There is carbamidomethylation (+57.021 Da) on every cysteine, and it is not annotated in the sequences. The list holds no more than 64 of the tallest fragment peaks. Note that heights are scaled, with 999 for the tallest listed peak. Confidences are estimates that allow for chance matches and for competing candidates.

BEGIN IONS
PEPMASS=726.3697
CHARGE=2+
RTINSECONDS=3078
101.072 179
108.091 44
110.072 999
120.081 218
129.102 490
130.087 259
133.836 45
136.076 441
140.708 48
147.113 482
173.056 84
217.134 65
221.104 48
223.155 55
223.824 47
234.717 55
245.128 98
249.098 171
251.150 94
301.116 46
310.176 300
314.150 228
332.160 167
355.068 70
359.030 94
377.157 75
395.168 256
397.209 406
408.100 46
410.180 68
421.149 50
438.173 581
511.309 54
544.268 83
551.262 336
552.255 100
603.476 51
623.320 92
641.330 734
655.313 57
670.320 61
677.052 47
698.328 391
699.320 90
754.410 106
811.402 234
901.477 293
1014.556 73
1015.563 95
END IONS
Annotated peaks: 147.113 [y1 +K]; 310.176 [y2 +Y]; 397.209 [y3 +S]; 544.268 [y4 +F]; 641.330 [y5 +P]; 754.410 [y6 +L]; 901.477 [y7 +F]; 1014.556 [y8 +L]; 173.056 [b1 +[Carbamyl]-E]; 301.116 [b2 +Q]; 438.173 [b3 +H]; 551.262 [b4 +L]; 698.328 [b5 +F]; 811.402 [b6 +L]; 129.102 [y1-H2O]; 130.087 [y1-NH3]; 623.320 [y5-H2O]; 421.149 [b3-NH3]; 410.180 [a3]; 217.134 [int(PF-CO)]; 223.155 [int(HL-CO)]; 245.128 [int(PF)]; 251.150 [int(HL)]; 314.150 [int(PFS-H2O)]; 332.160 [int(PFS)]; 101.072 [imm. Q]; 110.072 [imm. H]; 120.081 [imm. F]; 136.076 [imm. Y]
Putative peptide: [Carbamyl]-EQHLFLPFSYK (99%)
Molecular formula: C70H98N16O18
Calculated mass: 1450.7245 Da
Cleavages seen: 10 of 10
Protein: Apolipoprotein B-100 (APOB, P04114)
Protein's organism: Homo sapiens
Neutral mass: 1450.725 Da
Order not fixed by the main ion series: none

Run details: Biological source: Homo sapiens. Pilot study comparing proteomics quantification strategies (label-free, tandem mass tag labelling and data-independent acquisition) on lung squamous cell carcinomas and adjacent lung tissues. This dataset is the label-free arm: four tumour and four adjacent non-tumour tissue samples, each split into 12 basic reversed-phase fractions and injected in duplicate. Sample conditions: material: lung tissue; clinical group: lung squamous cell carcinoma tumor; method: label-free LC-MS/MS, Q Exactive, basic reversed-phase fractionation; fraction: bRPLC fraction 09. Peptides were generated by digestion with trypsin. The fragmentation method was HCD.